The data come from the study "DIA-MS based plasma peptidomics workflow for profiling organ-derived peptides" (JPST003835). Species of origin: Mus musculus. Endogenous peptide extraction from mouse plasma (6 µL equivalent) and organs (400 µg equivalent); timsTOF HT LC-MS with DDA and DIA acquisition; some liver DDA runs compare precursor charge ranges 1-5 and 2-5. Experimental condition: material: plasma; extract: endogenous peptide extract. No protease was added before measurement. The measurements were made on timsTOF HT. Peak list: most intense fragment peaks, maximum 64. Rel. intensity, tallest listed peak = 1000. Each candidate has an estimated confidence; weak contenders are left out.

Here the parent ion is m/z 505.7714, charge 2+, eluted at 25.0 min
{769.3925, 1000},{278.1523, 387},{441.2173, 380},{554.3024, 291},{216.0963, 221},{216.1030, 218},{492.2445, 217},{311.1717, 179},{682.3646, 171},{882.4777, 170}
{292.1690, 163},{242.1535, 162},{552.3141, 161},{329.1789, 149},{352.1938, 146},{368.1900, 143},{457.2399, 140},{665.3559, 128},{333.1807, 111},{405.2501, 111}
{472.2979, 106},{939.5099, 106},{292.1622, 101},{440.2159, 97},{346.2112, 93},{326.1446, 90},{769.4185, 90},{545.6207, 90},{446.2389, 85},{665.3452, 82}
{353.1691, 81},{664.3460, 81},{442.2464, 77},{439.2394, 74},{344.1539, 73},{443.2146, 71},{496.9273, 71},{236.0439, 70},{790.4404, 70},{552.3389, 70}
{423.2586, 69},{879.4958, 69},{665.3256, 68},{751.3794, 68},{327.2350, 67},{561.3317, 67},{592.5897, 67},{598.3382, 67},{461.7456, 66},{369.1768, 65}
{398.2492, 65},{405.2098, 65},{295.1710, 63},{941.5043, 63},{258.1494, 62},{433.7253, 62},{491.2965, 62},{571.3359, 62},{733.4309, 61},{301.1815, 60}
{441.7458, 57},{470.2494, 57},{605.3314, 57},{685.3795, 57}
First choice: AGLSQIYKM
Assignment confidence: 99%
Modified residues: none
Chemical formula: C45H75N11O13S
Calculated monoisotopic mass: 1009.5267 Da
Bonds covered: 7 of 8
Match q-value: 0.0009
Observed mass: 1009.528 Da
Order taken from the database: K8-M9
Peak annotations:
216.0963,internal-SQ
242.1535,b3
278.1523,y2
311.1717,b4-H2O
329.1789,b4
405.2501,internal-IYK
440.2159,b5-NH3
441.2173,y3
441.7458,y7++
457.2399,b5
461.7456,y8-NH3++
470.2494,y8++
492.2445,internal-SQIY
552.3141,b6-H2O
554.3024,y4
665.3256,y5-NH3
682.3646,y5
751.3794,y6-H2O
769.3925,y6
882.4777,y7
939.5099,y8